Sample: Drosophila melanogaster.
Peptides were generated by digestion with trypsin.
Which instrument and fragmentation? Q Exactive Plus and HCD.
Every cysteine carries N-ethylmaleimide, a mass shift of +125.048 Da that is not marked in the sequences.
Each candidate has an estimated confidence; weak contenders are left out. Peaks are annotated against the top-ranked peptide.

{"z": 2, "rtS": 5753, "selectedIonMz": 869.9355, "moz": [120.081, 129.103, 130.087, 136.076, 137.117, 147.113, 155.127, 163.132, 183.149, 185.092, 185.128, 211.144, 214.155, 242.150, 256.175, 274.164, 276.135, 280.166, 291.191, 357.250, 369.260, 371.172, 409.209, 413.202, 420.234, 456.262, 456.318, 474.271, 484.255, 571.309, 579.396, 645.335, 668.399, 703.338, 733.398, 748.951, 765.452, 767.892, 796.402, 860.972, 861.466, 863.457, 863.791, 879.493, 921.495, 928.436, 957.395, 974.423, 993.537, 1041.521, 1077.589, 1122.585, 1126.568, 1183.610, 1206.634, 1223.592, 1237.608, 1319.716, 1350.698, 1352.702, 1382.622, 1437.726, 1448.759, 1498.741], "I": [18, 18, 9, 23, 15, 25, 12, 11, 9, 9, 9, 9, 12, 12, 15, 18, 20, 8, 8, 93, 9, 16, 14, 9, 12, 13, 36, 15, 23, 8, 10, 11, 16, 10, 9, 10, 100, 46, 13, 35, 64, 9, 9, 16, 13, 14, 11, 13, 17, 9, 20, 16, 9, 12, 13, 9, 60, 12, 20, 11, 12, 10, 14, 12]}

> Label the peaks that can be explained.
- 147.113: y1
- 357.250: y3
- 456.318: y4
- 668.399: y6
- 765.452: y7
- 879.493: y8
- 993.537: y9
- 1122.585: y10
- 1237.608: y11
- 1350.698: y12
- 1437.726: y13
- 767.892: y14++
- 796.402: y15++
- 974.423: b9
- 1382.622: b13
- 129.103: y1-H2O
- 130.087: y1-NH3
- 371.172: b4-H2O
- 484.255: b5-H2O
- 957.395: b9-NH3
- 183.149: PI-CO internal
- 185.092: PS internal
- 211.144: PI internal
- 409.209: PPDV internal
- 413.202: PSID internal
- 120.081: F immonium

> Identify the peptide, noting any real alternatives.
FGPSIDENNPPDVPIK (near certain)

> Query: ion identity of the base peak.
That peak, m/z 765.452, is y7: the last 7 residues (PPDVPIK), charge 1+.